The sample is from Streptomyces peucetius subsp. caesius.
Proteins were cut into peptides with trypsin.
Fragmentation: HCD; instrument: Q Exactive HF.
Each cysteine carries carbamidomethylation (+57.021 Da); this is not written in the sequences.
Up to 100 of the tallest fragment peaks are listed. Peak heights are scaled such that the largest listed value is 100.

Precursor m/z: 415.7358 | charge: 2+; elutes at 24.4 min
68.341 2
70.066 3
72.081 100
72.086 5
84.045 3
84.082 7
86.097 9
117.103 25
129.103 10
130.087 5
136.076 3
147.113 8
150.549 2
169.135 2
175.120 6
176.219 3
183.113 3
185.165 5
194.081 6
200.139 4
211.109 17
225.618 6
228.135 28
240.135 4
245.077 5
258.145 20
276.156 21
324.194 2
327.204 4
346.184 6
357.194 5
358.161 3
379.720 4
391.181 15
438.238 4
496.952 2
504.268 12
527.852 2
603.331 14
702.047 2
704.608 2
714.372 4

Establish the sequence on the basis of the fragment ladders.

From precursor m/z 415.7358 and charge 2+, the neutral mass comes to 829.457 Da.

y ladder, starting at 19.018 for water plus a proton, read from the C-terminus:
y1 147.113: +128.095 = K
y2 276.156: +129.043 = E
y3 391.181: +115.025 = D
y4 504.268: +113.087 = L/I
y5 603.331: +99.063 = V
From: last y ion; to: whole peptide (MH+); difference: 227.13 = a gap that may be A + R, or L/I + N, or Q + V (this step gives no order)

b ions: N-terminus first, starting mass one proton (1.007):
b2 228.135: +227.128 = a gap that may be A + R, or L/I + N, or Q + V (this step gives no order)
b3 327.204: +99.069 = V

What the steps support is [gap 227.128]VLDEK; they leave the rest open. I and L are not distinguished.

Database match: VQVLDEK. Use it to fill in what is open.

Gap 227.128 -> VQ (227.127)
The peptide's calculated mass is 829.455 Da.

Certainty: 99%
Fragment matches:
72.08	immonium V
84.05	immonium E-18
84.08	immonium K-17
86.10	immonium L/I
129.10	y1-18
130.09	y1-17
147.11	y1
200.14	a2
211.11	b2-17
228.14	b2
245.08	int DE
258.15	y2-18
276.16	y2
327.20	b3
357.19	y6-18^2+
358.16	int LDE
391.18	y3
504.27	y4
603.33	y5
714.37	y6-17